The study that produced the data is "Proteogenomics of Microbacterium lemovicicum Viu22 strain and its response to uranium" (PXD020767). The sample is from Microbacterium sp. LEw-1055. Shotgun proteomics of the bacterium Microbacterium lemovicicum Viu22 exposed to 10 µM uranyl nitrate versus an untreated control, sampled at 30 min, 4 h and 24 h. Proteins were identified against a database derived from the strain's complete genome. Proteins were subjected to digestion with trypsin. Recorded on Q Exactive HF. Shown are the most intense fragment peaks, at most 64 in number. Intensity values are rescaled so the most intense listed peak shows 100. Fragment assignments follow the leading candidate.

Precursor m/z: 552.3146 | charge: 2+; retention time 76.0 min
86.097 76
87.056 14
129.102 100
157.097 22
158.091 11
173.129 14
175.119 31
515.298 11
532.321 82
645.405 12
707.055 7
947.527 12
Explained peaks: [(175.119, "y1 +R"), (532.321, "y4 +PFL"), (645.405, "y5 +I"), (947.527, "y8 +STN"), (157.097, "b2 +GV"), (158.091, "y1-17"), (515.298, "y4-17"), (129.102, "a2"), (86.097, "imm L/I"), (87.056, "imm N")]
Best hit: GVSTNIPFLR
Certainty: 0.90
PTMs: none | Molecular formula: C50H82N14O14 | Theoretical neutral mass: 1102.6135 Da | Precursor error: +1.0 ppm | Explained intensity: 94% | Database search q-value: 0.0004 | Observed mass: 1102.615 Da